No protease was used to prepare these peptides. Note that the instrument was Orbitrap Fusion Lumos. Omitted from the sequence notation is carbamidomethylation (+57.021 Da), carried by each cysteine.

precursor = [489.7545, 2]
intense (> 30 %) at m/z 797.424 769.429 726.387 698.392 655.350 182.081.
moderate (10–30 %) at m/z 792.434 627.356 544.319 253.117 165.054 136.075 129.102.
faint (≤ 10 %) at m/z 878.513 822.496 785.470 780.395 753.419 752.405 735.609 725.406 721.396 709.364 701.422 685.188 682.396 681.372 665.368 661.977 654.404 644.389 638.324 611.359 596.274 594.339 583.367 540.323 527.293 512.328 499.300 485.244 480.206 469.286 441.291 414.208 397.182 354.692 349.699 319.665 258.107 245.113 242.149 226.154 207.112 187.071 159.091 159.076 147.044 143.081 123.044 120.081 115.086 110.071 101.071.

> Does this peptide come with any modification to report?
None.

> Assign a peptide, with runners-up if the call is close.
DAARLQAAY [99%]

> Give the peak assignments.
{"101.07": "immonium Q", "115.09": "internal AA-CO", "136.08": "immonium Y", "143.08": "internal AA", "159.08": "a2", "182.08": "y1", "187.07": "b2", "242.15": "internal LQ", "253.12": "y2", "258.11": "b3", "319.67": "b6-NH3²⁺", "354.69": "b7-H2O²⁺", "397.18": "b4-NH3", "414.21": "b4", "469.29": "internal ARLQ", "499.30": "a5", "527.29": "b5", "627.36": "a6", "638.32": "b6-NH3", "655.35": "b6", "698.39": "a7", "709.36": "b7-NH3", "721.40": "y6", "726.39": "b7", "769.43": "a8", "780.40": "b8-NH3", "792.43": "y7", "797.42": "b8"}